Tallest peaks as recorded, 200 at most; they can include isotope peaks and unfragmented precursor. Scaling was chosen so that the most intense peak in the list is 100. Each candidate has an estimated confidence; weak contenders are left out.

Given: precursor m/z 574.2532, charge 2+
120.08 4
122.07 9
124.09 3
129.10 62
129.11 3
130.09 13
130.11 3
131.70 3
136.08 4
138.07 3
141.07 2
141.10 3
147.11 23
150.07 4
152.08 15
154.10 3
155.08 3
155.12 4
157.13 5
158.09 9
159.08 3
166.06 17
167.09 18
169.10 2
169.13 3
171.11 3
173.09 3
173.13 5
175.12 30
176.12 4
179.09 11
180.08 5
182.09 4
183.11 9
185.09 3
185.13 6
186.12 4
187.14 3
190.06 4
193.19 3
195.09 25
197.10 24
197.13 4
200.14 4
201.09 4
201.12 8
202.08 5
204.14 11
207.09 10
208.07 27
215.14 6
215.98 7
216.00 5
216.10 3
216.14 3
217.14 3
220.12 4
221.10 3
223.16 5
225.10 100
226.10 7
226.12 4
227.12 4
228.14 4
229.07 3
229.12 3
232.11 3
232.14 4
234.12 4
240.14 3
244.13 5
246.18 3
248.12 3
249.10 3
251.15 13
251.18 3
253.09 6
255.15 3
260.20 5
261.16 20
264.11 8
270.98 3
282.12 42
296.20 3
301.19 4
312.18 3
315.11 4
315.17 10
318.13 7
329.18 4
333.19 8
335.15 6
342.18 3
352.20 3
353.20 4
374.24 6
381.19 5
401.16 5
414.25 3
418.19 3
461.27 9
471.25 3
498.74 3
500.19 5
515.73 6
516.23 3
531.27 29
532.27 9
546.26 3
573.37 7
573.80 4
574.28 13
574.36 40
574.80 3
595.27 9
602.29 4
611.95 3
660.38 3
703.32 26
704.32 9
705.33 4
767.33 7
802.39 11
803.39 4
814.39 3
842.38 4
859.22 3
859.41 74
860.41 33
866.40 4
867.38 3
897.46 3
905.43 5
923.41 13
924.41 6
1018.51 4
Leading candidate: SHGVGDLM[Oxidation]C[Carbamidomethyl]R
Confidence: 99%
Modified residues: oxidation on M8 and carbamidomethylation on C9
Calculated mass: 1146.4910 Da
Matched intensity: 42%
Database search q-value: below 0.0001
Observed mass: 1146.492 Da
Residues the ladder does not order: S1-H2, G5-D6, L7-M8
Annotated peaks:
b2 225.10
y8-CH4SO 859.41
b3 282.12
y8-CH4SO 13C 860.41
y1 175.12
y4-CH4SO 531.27
y6-CH4SO 703.32
a2 197.10
y8 923.41
y7-CH4SO 802.39
b2-H2O 207.09
y6-CH4SO 13C 704.32
y4 595.27
y4-CH4SO 13C 532.27
y1-NH3 158.09
b3-H2O 264.11
y2-NH3 318.13
b2 13C 226.10
y6 767.33
y8 13C 924.41
y2 335.15
b4 381.19
y7-CH4SO 13C 803.39
a4 353.20
y6-CH4SO 13C2 705.33
y1 13C 176.12
y7 866.40
imm(R) 129.11
y3-CH4SO 418.19

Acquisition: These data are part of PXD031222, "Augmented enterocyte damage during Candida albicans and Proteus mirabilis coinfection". Species listed for the study: Candida albicans and Proteus mirabilis HI4320. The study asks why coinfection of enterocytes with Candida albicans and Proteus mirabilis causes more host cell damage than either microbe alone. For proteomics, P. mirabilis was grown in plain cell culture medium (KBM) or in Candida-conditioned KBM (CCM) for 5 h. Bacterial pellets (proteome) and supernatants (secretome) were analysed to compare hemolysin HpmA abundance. Sample details: strain: HI4320; medium: KBM cell culture medium; treatment: none (unconditioned medium); time: 5 h. Protein cleavage by trypsin. For these measurements the instrument was Q Exactive HF.